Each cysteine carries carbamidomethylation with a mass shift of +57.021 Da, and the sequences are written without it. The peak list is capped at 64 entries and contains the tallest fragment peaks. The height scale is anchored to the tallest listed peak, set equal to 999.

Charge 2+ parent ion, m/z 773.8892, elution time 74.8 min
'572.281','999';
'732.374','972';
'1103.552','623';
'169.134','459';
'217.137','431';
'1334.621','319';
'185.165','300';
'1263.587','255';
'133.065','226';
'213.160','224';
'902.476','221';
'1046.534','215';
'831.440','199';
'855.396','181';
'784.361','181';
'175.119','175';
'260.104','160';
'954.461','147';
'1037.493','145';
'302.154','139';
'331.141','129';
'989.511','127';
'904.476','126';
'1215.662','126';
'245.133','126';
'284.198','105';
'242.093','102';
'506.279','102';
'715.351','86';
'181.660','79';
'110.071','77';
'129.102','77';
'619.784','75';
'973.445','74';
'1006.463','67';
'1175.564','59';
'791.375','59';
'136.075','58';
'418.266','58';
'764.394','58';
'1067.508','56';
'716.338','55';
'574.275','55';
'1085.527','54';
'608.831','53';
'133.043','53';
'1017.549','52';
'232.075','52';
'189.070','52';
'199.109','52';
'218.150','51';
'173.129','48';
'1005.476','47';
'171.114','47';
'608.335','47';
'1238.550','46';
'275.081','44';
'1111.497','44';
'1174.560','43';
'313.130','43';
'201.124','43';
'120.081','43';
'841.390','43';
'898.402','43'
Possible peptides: {"LVACGGSAVPESLMR": 0.99}
Mods: only the fixed ones
Elemental formula: C64H111N19O21S2
Theoretical neutral mass: 1545.7643 Da
Precursor error: -0.3 ppm
Share of listed intensity explained: 46%
Bond coverage: 10 of 14
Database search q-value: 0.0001
From protein: Long-chain-fatty-acid--CoA ligase FadD13 (fadD14, O53406)
Fragment ions: 133.043 C(cam) immonium; 171.114 int VA; 173.129 int SL-CO; 175.119 y1; 185.165 a2; 201.124 int SL; 213.160 b2; 232.075 int AC; 275.081 int CGG; 284.198 b3; 331.141 int VAC; 506.279 y4; 715.351 y6-NH3; 716.338 b8; 732.374 y6; 831.440 y7; 902.476 y8; 989.511 y9; 1046.534 y10; 1103.552 y11; 1263.587 y12; 1334.621 y13
Likely also present: IMGASITSDGFHM(ox)VAPDPNGER [z=3] - 245.133 b2; 302.154 b3; 572.281 y5; 784.361 y7; 855.396 y8; 954.461 y9

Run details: Sample origin: Mycobacterium tuberculosis H37Rv. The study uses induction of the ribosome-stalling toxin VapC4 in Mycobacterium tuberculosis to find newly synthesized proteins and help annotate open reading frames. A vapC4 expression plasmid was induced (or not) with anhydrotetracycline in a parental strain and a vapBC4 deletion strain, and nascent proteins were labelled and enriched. The digestion used trypsin. The data come from Orbitrap Eclipse.